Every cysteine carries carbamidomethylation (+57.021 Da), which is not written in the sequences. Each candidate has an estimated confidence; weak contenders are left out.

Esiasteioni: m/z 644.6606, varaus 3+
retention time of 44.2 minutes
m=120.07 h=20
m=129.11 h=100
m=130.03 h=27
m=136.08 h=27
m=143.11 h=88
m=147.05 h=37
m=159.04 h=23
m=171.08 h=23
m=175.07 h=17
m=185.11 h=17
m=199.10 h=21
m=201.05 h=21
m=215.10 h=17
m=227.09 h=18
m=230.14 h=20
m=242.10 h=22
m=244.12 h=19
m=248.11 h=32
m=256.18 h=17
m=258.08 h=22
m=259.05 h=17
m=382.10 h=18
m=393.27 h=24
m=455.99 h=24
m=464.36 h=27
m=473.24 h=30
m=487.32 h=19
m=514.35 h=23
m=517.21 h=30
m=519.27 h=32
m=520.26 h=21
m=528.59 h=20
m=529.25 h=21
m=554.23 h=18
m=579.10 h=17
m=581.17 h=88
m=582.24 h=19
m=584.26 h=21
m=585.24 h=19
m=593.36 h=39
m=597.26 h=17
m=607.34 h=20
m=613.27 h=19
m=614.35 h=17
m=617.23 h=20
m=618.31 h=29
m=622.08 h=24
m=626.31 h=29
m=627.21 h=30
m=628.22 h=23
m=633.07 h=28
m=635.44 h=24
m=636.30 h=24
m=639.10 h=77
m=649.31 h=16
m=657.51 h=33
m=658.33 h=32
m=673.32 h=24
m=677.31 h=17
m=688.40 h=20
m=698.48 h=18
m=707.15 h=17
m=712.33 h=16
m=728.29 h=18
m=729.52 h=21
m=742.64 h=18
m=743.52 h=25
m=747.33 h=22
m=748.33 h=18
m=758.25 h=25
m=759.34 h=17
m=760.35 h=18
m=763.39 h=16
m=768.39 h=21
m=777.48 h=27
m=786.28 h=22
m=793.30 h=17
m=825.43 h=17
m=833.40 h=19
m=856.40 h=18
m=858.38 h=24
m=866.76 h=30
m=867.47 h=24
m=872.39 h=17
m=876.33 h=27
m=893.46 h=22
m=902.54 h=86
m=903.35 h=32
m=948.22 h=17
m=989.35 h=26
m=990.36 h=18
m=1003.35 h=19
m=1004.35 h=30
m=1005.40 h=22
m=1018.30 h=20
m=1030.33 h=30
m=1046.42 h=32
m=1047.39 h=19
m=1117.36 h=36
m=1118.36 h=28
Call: KANERADAAEEEVASLTK (prob. 99%)
PTMs: none; Elemental formula: C79H134N24O32; Precursor error: +0.2 ppm; Matched intensity: 27%; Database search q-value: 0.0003; Measured neutral mass: 1930.960 Da; Residues whose order the peaks leave open: N3-D7, A14-S15
Assignments: y1-18 129.11; y1 147.05; y2-18 230.14; y2 248.11; b7(2+) 393.27; b9(2+) 464.36; y5 519.27; b5-18 581.17; b5-18 13C 582.24; b11(2+) 593.36; y6 618.31; b12(2+) 657.51; y7 747.33; b15(2+) 786.28; b8 856.40; y16(2+) 866.76; y8 876.33; b17(2+) or y17-18(2+) 893.46; y17(2+) 902.54

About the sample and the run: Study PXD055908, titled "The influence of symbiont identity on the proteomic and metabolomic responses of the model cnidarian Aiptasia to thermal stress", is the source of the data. The specimen is from Exaiptasia diaphana. Conditions of this sample: material: host tissue fraction (symbionts removed). The proteins underwent trypsin digestion. The instrument in this experiment was Orbitrap Fusion Lumos; ions were fragmented by HCD. Fragment masses are of low resolution, good to about 0.5 m/z.